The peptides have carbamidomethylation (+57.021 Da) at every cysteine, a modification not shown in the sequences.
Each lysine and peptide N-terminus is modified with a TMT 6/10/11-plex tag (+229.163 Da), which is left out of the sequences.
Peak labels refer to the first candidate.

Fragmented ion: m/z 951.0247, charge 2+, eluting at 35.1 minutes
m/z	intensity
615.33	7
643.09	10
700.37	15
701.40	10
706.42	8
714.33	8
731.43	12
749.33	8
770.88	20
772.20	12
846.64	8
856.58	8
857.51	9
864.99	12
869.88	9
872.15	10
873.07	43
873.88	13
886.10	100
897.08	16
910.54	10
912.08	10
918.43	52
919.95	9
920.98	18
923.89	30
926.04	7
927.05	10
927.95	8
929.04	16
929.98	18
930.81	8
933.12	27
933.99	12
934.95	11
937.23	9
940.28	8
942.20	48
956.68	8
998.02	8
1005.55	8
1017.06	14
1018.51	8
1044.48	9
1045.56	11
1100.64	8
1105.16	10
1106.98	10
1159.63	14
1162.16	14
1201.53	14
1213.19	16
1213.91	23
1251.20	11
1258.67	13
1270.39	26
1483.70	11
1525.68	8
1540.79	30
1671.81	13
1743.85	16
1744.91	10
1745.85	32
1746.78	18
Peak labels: 700.37: y4, 857.51: y5 +R[Deamidated], 1100.64: y8 +GGE, 1258.67: y10 +AS, 1483.70: y13 +PGA, 1540.79: y14 +G, 770.88: y14++, 643.09: b5, 714.33: b6 +A, 1044.48: b10, 1201.53: b11 +R[Deamidated], 1525.68: b14 +PNL, 615.33: a5, 942.20: precursor-H2O++
Candidate: MGPGAASGGER[Deamidated]PNLK
Estimated probability: 0.40
Other possibilities: MGPGAASGGERPN[Deamidated]LK (prob. 0.20)
Too few site-determining ions to place the modification firmly.

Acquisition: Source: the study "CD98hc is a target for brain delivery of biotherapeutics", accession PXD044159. organism=Homo sapiens. Proteolysis was carried out with trypsin. Spectra from Orbitrap Fusion, fragmentation method CID. Fragment masses are of low resolution, good to about 0.5 m/z.